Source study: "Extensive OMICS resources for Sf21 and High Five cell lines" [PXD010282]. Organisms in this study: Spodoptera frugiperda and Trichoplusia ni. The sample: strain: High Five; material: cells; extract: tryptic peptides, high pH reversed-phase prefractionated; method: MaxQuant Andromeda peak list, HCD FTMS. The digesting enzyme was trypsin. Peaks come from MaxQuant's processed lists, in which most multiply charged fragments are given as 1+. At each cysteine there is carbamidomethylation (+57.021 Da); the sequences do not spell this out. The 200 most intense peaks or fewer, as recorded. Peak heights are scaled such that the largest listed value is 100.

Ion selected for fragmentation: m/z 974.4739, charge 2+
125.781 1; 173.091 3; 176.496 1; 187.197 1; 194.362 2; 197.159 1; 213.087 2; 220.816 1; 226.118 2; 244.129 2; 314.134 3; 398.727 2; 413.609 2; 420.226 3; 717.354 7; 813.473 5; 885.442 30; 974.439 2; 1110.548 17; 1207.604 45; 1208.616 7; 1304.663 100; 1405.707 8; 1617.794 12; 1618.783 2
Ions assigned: y7 at 717.354, y9 +PA at 885.442, y11 +PQ at 1110.548, y12 +P at 1207.604, y13 +P at 1304.663, y14 +T at 1405.707, y16 +PD at 1617.794, b2 +TA at 173.091, b3 +A at 244.129, b3-H2O at 226.118, internal PD at 213.087, internal PDT at 314.134, internal PPPQ at 420.226, y12 13C at 1208.616
Candidate peptides: {"TAASPDTPPPQPAPASSAER": "90%"}
Formula: C82H130N24O31; Calculated monoisotopic mass: 1946.9334 Da; Matched intensity: 92%; Bond coverage: 9 of 19; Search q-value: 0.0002; Protein's organism: Trichoplusia ni; Measured neutral mass: 1946.933 Da; Order not fixed by the main ion series: T1-A2, P5-D6, P10-Q11, P12-A13, P14-R20